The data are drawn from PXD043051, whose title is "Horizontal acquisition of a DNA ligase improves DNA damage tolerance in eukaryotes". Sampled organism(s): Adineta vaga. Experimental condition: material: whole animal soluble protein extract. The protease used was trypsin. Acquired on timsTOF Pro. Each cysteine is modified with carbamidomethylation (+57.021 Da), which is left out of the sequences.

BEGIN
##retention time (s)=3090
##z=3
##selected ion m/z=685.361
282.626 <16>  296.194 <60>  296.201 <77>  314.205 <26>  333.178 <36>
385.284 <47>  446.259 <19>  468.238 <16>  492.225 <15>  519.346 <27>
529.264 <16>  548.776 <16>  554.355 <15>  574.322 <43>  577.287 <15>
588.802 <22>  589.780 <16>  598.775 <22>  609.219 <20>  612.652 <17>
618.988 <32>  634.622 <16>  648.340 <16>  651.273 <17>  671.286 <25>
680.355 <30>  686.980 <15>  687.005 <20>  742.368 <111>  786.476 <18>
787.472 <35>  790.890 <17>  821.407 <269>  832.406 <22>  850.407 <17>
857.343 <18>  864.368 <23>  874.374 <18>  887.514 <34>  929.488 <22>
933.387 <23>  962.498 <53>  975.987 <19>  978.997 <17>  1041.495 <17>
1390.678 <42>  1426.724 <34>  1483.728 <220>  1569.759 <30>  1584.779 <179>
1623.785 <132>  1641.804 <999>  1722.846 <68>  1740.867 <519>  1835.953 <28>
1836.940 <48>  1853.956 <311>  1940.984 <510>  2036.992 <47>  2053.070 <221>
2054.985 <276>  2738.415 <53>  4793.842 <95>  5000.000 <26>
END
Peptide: ISLVGTGCNHQTLVQLADK (99%)
Elemental formula: C87H148N26O29S | Calculated mass: 2053.0626 Da | Matched intensity: 70% | Measured neutral mass: 2053.061 Da
Explained peaks: 296.194 = b3-H2O, 314.205 = b3, 333.178 = y3, 446.259 = y4, 574.322 = y5, 742.368 = y13^2+, 786.476 = y7, 821.407 = y15^2+, 887.514 = y8, 962.498 = y18-NH3^2+, 1426.724 = y12, 1483.728 = y13, 1584.779 = y14, 1623.785 = y15-H2O, 1641.804 = y15, 1722.846 = y16-H2O, 1740.867 = y16, 1835.953 = y17-H2O, 1836.940 = y17-NH3, 1853.956 = y17, 1940.984 = y18